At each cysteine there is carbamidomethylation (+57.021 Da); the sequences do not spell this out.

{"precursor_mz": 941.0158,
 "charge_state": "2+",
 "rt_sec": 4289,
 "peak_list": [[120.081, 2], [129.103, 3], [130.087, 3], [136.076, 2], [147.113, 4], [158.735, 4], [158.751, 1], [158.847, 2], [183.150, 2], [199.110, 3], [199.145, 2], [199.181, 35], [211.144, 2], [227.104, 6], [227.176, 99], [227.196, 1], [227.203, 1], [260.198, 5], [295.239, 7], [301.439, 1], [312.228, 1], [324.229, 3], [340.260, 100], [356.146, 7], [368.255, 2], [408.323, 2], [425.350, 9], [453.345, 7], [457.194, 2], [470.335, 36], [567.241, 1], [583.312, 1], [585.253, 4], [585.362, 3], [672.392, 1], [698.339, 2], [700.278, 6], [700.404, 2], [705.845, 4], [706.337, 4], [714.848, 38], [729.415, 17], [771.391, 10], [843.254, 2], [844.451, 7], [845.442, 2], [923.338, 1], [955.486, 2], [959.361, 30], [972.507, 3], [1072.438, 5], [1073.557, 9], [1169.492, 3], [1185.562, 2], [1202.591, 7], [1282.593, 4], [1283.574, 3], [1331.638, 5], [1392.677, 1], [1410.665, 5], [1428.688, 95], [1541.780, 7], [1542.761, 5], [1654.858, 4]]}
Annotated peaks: 147.113 -> y1 | 260.198 -> y2 | 470.335 -> y4 | 585.362 -> y5 | 672.392 -> y6 | 729.415 -> y7 | 844.451 -> y8 | 972.507 -> y9 | 1073.557 -> y10 | 1202.591 -> y11 | 1331.638 -> y12 | 1428.688 -> y13 | 714.848 -> y13++ | 1541.780 -> y14 | 771.391 -> y14++ | 1654.858 -> y15 | 227.176 -> b2 | 340.260 -> b3 | 453.345 -> b4 | 129.103 -> y1-H2O | 130.087 -> y1-NH3 | 1185.562 -> y11-NH3 | 705.845 -> y13-H2O++ | 706.337 -> y13-NH3++ | 199.181 -> a2 | 425.350 -> a4 | 183.150 -> int LP-CO | 199.110 -> int PE-CO | 211.144 -> int LP | 227.104 -> int PE | 324.229 -> int LLP | 356.146 -> int PEE | 457.194 -> int PEET | 585.253 -> int PEETQ | 700.278 -> int PEETQD
Assignment: LILLPEETQDGSDPLLK (almost certain)
Precursor mass error: +1.5 ppm
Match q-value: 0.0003
Species: Danio rerio
Measured neutral mass: 1880.017 Da
Stretches of unproven order: P14-L15

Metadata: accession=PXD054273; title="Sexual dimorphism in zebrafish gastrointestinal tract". The sample comes from Danio rerio. The sample: material: gastrointestinal tract. Digested with trypsin. Run on Q Exactive HF, fragmented with HCD.